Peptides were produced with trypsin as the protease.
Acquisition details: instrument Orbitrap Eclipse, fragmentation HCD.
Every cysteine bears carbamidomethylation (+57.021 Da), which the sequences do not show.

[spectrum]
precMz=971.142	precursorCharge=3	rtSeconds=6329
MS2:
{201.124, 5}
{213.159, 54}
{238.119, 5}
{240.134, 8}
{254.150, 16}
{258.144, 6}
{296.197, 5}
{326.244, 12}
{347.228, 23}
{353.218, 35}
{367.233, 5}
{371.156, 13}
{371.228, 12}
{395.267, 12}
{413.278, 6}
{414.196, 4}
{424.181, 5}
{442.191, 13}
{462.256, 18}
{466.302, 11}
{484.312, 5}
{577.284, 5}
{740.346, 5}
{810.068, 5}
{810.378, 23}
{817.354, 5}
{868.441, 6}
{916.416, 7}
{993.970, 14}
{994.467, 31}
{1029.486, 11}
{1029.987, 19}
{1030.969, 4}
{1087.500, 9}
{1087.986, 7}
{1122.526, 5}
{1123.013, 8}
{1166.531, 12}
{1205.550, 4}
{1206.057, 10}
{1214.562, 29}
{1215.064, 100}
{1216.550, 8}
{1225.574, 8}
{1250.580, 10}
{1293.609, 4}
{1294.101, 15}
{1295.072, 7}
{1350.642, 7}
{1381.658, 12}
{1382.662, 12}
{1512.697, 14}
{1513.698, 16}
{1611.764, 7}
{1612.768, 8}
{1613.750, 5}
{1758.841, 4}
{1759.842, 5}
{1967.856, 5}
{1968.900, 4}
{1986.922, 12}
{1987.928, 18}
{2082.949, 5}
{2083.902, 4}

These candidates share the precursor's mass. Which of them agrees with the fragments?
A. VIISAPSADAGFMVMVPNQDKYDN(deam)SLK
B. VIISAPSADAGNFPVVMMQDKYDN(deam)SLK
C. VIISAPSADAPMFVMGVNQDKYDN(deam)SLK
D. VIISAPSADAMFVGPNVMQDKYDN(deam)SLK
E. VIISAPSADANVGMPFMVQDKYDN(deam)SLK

C fits best. Compare the matched b and y ions: 16 for A, 16 for B, 20 for C, 16 for D and 16 for E.

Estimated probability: 99%
Labelled peaks: [(213.159, "b2"), (326.244, "b3"), (347.228, "y3"), (371.156, "internal PSAD"), (395.267, "b4-H2O"), (413.278, "b4"), (442.191, "internal PSADA"), (462.256, "y4"), (466.302, "b5-H2O"), (484.312, "b5"), (577.284, "y5"), (740.346, "y6"), (868.441, "y7"), (993.970, "y17^2"), (994.467, "y17^2 13C"), (1029.486, "y18^2"), (1029.987, "y18^2 13C"), (1122.526, "y20^2"), (1205.550, "y22-H2O^2"), (1206.057, "y22-NH3^2"), (1214.562, "y22^2"), (1225.574, "y10"), (1293.609, "y24^2"), (1381.658, "y12"), (1382.662, "y12 13C"), (1512.697, "y13"), (1513.698, "y13 13C"), (1611.764, "y14"), (1612.768, "y14 13C"), (1758.841, "y15"), (1759.842, "y15 13C"), (1968.900, "y17-H2O"), (1986.922, "y17"), (1987.928, "y17 13C")]